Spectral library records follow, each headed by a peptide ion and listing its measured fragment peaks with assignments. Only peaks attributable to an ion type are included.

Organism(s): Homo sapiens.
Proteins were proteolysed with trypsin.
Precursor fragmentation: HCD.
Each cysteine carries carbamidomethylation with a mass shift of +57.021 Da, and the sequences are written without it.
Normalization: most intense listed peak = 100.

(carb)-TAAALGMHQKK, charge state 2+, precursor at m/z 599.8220
84.081 44 immonium K-NH3
86.097 10 immonium L/I
101.071 12 immonium Q
110.072 100 immonium H
129.102 53 y(1)-H2O
130.086 26 y(1)-NH3
145.061 10 b(1)
147.113 50 y(1)
198.087 68 b(2)-H2O
216.098 37 b(2)
266.125 8 int. HQ
275.208 8 y(2)
287.135 86 b(3)
358.172 56 b(4)
385.257 5 y(3)-H2O
403.266 9 y(3)
421.240 9 y(7)++
454.184 10 int. GMHQ
456.759 14 y(8)++
492.277 18 y(9)++
527.796 11 y(10)++
671.367 8 y(5)
728.387 96 y(6)
841.471 53 y(7)
912.507 49 y(8)
983.543 29 y(9)
Chance of being right: 0.99

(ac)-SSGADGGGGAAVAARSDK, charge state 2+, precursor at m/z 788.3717
129.102 9 y(1)-H2O
130.086 8 y(1)-NH3
147.113 17 y(1)
198.086 4 int. SGA-H2O
199.072 11 b(2)-H2O
216.097 7 int. SGA
244.091 6 int. GAD
256.092 34 b(3)-H2O
274.103 59 b(3)
331.124 21 int. SGAD
345.140 19 b(4)
349.173 10 y(3)
442.155 8 b(5)-H2O
501.766 7 y(11)++
505.272 11 y(4)
530.276 10 y(12)++
558.790 100 y(13)++
576.308 22 y(5)
616.303 35 y(14)++
629.329 6 y(6)-H2O
631.230 6 b(8)
647.346 50 y(6)
670.241 6 b(9)-H2O
671.327 7 y(16)-H2O++
680.335 20 y(16)++
688.250 16 b(9)
714.841 13 y(17)-H2O++
723.845 52 y(17)++
741.271 7 b(10)-H2O
746.414 22 y(7)
759.289 12 b(10)
779.366 40 prec-H2O++
817.450 31 y(8)
830.324 7 b(11)
888.486 11 y(9)
945.508 19 y(10)
1002.533 21 y(11)
1059.551 25 y(12)
1116.572 36 y(13)
1213.590 5 y(14)-H2O
1231.601 39 y(14)
Chance of being right: 0.99

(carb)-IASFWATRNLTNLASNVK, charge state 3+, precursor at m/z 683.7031
147.113 23 y(1)
157.097 74 b(1)
159.092 18 immonium W
185.129 15 int. LA
215.139 7 int. LT
228.134 57 b(2)
246.182 9 y(2)
297.156 66 b(3)-H2O
315.167 19 b(3)
360.223 8 y(3)
444.223 27 b(4)-H2O
447.254 31 y(4)
518.294 60 y(5)
631.376 9 y(6)
648.319 17 b(5)
665.872 8 y(12)++
666.375 8 y(12)++ M+1
701.397 57 y(13)++
745.423 47 y(7)
794.434 90 y(14)++
820.395 7 b(7)
846.467 46 y(8)
867.963 30 y(15)++
868.470 38 y(15)++ M+1
902.965 8 y(16)-NH3++
911.483 58 y(16)++
938.498 38 y(17)-NH3++
947.005 75 y(17)++
947.503 100 y(17)++ M+1
976.498 16 b(8)
1090.550 20 b(9)
1203.628 7 b(10)
Chance of being right: 0.99